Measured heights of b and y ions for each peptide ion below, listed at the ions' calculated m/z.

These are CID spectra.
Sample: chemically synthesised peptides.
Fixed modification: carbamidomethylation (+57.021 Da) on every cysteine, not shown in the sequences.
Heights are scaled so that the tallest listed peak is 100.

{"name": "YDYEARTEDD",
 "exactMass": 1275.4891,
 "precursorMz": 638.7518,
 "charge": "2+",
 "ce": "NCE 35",
 "mz": [249.072,279.098,318.135,378.114,442.161,450.198,479.162,499.707,514.720,557.220,571.203,572.233,706.300,798.342,835.343,899.389,998.406,1028.432,1113.433,1143.459],
 "i": [18,37,1,2,18,1,18,40,13,7,24,100,88,38,63,12,98,56,13,4],
 "annotation": ["y2+","b2+","y5++","y3+","b3+","b7++","y4+","y8++","b8++","y9++","b4+","b9++","y6+","b6+","y7+","b7+","y8+","b8+","y9+","b9+"]}

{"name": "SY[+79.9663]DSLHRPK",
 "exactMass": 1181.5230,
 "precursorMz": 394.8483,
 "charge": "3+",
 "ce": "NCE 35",
 "mz": [147.113,200.637,244.166,269.166,325.708,331.069,369.224,400.267,426.738,446.096,470.190,518.716,533.128,537.326,548.253,646.212,783.271,939.372],
 "i": [2,3,9,21,4,24,37,9,100,16,23,7,10,15,39,1,2,1],
 "annotation": ["y1+","y3++","y2+","y4++","y5++","b2+","y6++","y3+","y7++","b3+","b7++","b8++","b4+","y4+","y8++","b5+","b6+","b7+"]}

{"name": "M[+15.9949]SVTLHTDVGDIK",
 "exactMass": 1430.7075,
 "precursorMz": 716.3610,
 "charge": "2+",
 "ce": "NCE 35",
 "mz": [235.075,260.197,334.143,343.171,375.224,432.245,435.191,442.727,499.269,500.742,529.253,531.314,548.275,549.793,586.766,599.327,642.843,643.308,646.341,685.334,747.388,786.381,884.447,901.408,997.531,1000.477,1057.498,1098.579,1172.525,1197.647,1284.679,1285.609],
 "i": [13,29,8,3,5,13,3,5,11,18,16,55,5,16,21,39,47,32,26,100,42,16,76,53,29,16,5,39,84,5,8,26],
 "annotation": ["b2+","y2+","b3+","b6++","y3+","y4+","b4+","y8++","y9++","b9++","b10++","y5+","b5+","y10++","b11++","y11++","y12++","b12++","y6+","b6+","y7+","b7+","y8+","b8+","y9+","b9+","b10+","y10+","b11+","y11+","y12+","b12+"]}

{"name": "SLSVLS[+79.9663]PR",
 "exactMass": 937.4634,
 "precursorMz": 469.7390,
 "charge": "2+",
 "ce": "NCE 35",
 "mz": [175.119,201.123,272.172,276.631,288.155,326.165,369.681,387.224,426.223,439.170,500.308,552.254,651.323,667.306,738.355,764.359],
 "i": [7,35,17,1,31,1,42,8,11,31,10,51,15,2,100,2],
 "annotation": ["y1+","b2+","y2+","y4++","b3+","y5++","y6++","b4+","y7++","y3+","b5+","y4+","y5+","b6+","y6+","b7+"]}

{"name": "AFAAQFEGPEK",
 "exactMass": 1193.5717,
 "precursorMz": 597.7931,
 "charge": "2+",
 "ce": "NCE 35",
 "mz": [219.113,290.150,361.187,373.208,417.703,430.230,453.222,489.246,559.272,562.275,636.314,706.341,765.357,822.378,834.399,905.436,976.473,1048.473],
 "i": [36,42,23,14,8,69,3,60,32,14,15,72,36,10,65,70,100,13],
 "annotation": ["b2+","b3+","b4+","y3+","y7++","y4+","y8++","b5+","y5+","y10++","b6+","y6+","b7+","b8+","y7+","y8+","y9+","b10+"]}

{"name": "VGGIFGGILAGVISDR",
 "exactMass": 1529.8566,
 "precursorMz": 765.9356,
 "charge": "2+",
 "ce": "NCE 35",
 "mz": [290.146,327.203,377.178,472.282,474.271,490.262,531.293,588.314,589.330,602.838,646.352,659.380,687.891,701.398,716.401,717.389,814.482,830.473,885.519,942.541,943.557,1000.579,1041.609,1057.600,1154.693,1204.668,1241.725,1317.753,1356.752,1374.774],
 "i": [5,8,20,2,12,37,7,8,14,14,100,8,4,39,5,73,38,81,63,6,15,31,28,63,23,84,8,3,11,1],
 "annotation": ["y2+","b4+","y3+","y9++","b5+","y4+","b6+","b7+","y5+","y12++","y6+","y13++","y14++","b8+","y15++","y7+","b9+","y8+","b10+","b11+","y9+","y10+","b12+","y11+","b13+","y12+","b14+","y13+","b15+","y14+"]}

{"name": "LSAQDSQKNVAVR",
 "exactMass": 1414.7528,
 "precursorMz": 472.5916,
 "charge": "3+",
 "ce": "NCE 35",
 "mz": [173.116,201.123,274.187,343.719,345.224,400.219,444.293,451.264,486.741,508.778,515.246,536.275,558.336,571.794,572.807,608.326,651.842,730.337,858.432],
 "i": [4,8,2,2,18,3,5,10,4,8,2,10,4,1,9,100,64,2,1],
 "annotation": ["y3++","b2+","y2+","y6++","y3+","b4+","y4+","y8++","b9++","y9++","b5+","b10++","y5+","b11++","y10++","y11++","y12++","b7+","b8+"]}

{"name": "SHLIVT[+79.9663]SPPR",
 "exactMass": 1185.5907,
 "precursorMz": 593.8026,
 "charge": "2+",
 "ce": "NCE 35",
 "mz": [175.119,225.098,272.172,275.671,338.182,366.178,368.673,369.224,451.266,456.257,458.220,481.757,506.747,550.335,637.271,731.349,736.339,818.381,849.423,915.434,962.507,1012.486],
 "i": [5,70,8,1,100,2,3,73,49,66,2,7,2,52,22,3,36,16,55,2,69,3],
 "annotation": ["y1+","b2+","y2+","b5++","b3+","b6++","y6++","y3+","b4+","y4+","b8++","y8++","b9++","b5+","y5+","b6+","y6+","b7+","y7+","b8+","y8+","b9+"]}

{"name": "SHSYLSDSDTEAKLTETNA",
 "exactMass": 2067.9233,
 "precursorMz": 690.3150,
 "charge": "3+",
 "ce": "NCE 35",
 "mz": [204.098,305.146,434.188,475.194,488.751,496.701,535.236,539.275,547.225,588.278,596.788,611.747,640.304,647.265,648.320,675.310,711.313,767.855,776.415,790.337,818.378,847.452,877.369,882.900,933.424,976.495,991.453,992.396,1077.542,1293.523],
 "i": [1,5,12,1,2,2,6,2,8,4,2,13,5,11,6,3,8,24,4,2,100,5,1,56,31,2,25,4,1,3],
 "annotation": ["y2+","y3+","y4+","b4+","y9++","b9++","y5+","y10++","b10++","b5+","y11++","b11++","y12++","b12++","y6+","b6+","b13++","b14++","y7+","b7+","b15++","y8+","b8+","b16++","b17++","y9+","y18++","b9+","y10+","b12+"]}

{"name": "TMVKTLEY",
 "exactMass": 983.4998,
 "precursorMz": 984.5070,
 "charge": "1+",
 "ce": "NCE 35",
 "mz": [332.164,424.208,460.259,525.255,561.307,653.350,674.391,752.419,803.433],
 "i": [5,1,7,10,20,21,39,18,100],
 "annotation": ["b3+","y3+","b4+","y4+","b5+","y5+","b6+","y6+","b7+"]}

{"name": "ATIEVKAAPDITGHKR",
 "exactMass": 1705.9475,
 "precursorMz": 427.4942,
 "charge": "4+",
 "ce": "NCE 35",
 "mz": [173.092,308.507,357.213,431.586,462.257,468.921,474.600,497.775,511.619,512.295,533.294,545.977,555.314],
 "i": [3,3,5,10,8,6,10,2,1,100,5,23,2],
 "annotation": ["b2+","y8+++","b7++","y12+++","y8++","b14+++","y13+++","y9++","b15+++","y14+++","y10++","y15+++","b11++"]}

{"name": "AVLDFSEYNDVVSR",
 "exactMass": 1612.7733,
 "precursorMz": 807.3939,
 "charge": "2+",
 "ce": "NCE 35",
 "mz": [262.151,284.197,361.219,399.224,460.288,546.292,575.315,608.286,633.324,665.799,689.358,722.341,762.367,771.875,852.421,925.430,981.464,1039.473,1068.496,1154.500,1215.564,1253.568,1330.591,1352.637,1439.669,1443.675],
 "i": [17,4,30,11,11,23,18,6,14,1,45,70,25,2,76,19,46,8,100,12,38,28,33,32,4,9],
 "annotation": ["y2+","b3+","y3+","b4+","y4+","b5+","y5+","y10++","b6+","y11++","y6+","y12++","b7+","y13++","y7+","b8+","y8+","b9+","y9+","b10+","y10+","b11+","y11+","b12+","b13+","y12+"]}

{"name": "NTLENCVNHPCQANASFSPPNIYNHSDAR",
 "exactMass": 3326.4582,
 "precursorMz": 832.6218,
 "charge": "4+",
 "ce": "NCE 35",
 "mz": [246.156,329.182,428.542,458.225,572.267,585.274,642.310,670.280,685.826,699.317,716.989,732.298,734.309,749.340,759.360,769.827,795.026,802.876,862.380,866.063,895.416,905.883,919.407,930.935,945.409,957.421,979.418,994.964,1000.435,1022.934,1028.110,1038.130,1071.460,1074.979,1082.468,1123.506,1186.560,1233.550,1249.057,1283.613,1370.645],
 "i": [4,3,1,3,2,1,31,2,9,3,1,3,2,9,12,8,7,32,14,14,15,2,15,7,1,64,2,19,73,10,6,100,1,6,4,5,3,1,1,4,1],
 "annotation": ["y2+","b3+","y11+++","b4+","b5+","y5+","y11++","b11++","y12++","y6+","y19+++","b6+","b12++","y20+++","y13++","b13++","y21+++","y14++","y7+","y23+++","y16++","b16++","y24+++","y17++","b8+","y25+++","b17++","y18++","y26+++","b18++","b27+++","y27+++","b19++","y19++","b9+","y20++","y10+","b22++","y22++","y11+","y12+"]}

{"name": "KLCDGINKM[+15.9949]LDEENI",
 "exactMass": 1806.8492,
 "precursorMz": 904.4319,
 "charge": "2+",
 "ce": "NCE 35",
 "mz": [375.187,402.217,504.230,517.244,574.265,595.307,619.257,652.820,687.349,703.827,717.342,732.341,781.863,783.842,801.392,838.885,840.384,879.376,929.487,1007.471,1076.523,1121.514,1189.607,1234.598,1291.620,1304.634,1406.647,1433.676,1562.719,1566.677],
 "i": [2,4,7,87,4,4,4,22,33,4,13,7,50,7,17,100,17,13,30,13,9,22,22,2,83,41,7,11,4,4],
 "annotation": ["y3+","b3+","y4+","b4+","b5+","b10++","y5+","b11++","b6+","y12++","b12++","y6+","b13++","y13++","b7+","b14++","y14++","y7+","b8+","y8+","b9+","y9+","b10+","y10+","y11+","b11+","y12+","b12+","b13+","y13+"]}